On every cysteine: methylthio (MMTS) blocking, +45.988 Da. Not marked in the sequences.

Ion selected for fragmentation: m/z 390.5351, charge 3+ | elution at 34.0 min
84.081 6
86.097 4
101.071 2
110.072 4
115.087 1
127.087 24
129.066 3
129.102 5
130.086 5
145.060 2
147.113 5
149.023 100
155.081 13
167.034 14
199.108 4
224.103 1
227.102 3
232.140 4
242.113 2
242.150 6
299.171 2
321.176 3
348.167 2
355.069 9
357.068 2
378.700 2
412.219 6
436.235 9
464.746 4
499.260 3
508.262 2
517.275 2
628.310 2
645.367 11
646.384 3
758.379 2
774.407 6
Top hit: GPSGPQ(+0.98)GIRGDK, probability 99%
Calculated monoisotopic mass: 1168.5837 Da
Precursor mass error: -0.2 ppm
Explained intensity: 37%
Bond coverage: 6 of 11
From protein: Collagen alpha-2(I) chain (COL1A2, P08123)
Stretches of unproven order: G1-P2, G7-D11
Identified fragments:
84.081 6 imm(K-NH3)
86.097 4 imm(L/I)
101.071 2 ?
110.072 4 ?
115.087 1 ?
127.087 24 a2
129.066 3 ?
129.102 5 y1-H2O
130.086 5 y1-NH3
145.060 2 ?
147.113 5 y1
149.023 100 ?
155.081 13 b2
167.034 14 ?
199.108 4 ?
224.103 1 b3-H2O
227.102 3 ?
232.140 4 ?
242.113 2 b3
242.150 6 ?
299.171 2 ?
321.176 3 ?
348.167 2 ?
355.069 9 ?
357.068 2 ?
378.700 2 y7-H2O²⁺
412.219 6 ?
436.235 9 y8²⁺
464.746 4 y9²⁺
499.260 3 y10-H2O²⁺
508.262 2 y10²⁺
517.275 2 ?
628.310 2 ?
645.367 11 y6
646.384 3 ?
758.379 2 ?
774.407 6 y7

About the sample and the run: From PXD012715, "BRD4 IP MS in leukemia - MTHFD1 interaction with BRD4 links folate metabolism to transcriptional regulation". Biological source: Homo sapiens. Recorded for this sample: material: nuclear extract of leukemia cells; treatment: IgG control pull-down; extract: BRD4 immunopurification, on-bead digest. Protease for the digest: trypsin. Fragmentation: HCD; instrument: Q Exactive.